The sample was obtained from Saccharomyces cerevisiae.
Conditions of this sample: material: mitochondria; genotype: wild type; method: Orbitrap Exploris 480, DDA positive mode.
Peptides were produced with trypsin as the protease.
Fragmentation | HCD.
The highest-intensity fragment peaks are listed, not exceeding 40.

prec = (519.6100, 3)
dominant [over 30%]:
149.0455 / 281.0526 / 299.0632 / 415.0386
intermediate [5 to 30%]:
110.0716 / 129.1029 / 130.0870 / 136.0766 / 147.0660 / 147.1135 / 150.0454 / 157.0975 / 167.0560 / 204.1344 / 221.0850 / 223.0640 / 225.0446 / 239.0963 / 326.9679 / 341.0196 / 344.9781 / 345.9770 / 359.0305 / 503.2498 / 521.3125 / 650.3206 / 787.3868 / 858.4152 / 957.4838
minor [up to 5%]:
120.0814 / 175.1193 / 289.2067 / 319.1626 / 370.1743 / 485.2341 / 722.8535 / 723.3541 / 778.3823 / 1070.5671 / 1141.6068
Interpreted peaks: 147.1135 = y1 +K, 204.1344 = y2 +G, 319.1626 = y3 +N[Deamidated], 503.2498 = y5 +PS, 650.3206 = y6 +F, 858.4152 = y8 +AH, 957.4838 = y9 +V, 1070.5671 = y10 +I, 1141.6068 = y11 +A, 157.0975 = b2 +VG, 130.0870 = y1-NH3, 485.2341 = y5-H2O, 129.1029 = a2, 110.0716 = imm H, 120.0814 = imm F
Best hit: VGGTTAIVAHFPSN[Deamidated]GK
Conf.: very strong
Alternatives: none close
Chemical formula: C69H109N19O22
Bonds covered: 10 of 15
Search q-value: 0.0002
Measured neutral mass: 1555.808 Da
Order not fixed by the main ion series: V1-G2, G3-T5, A9-H10, P12-S13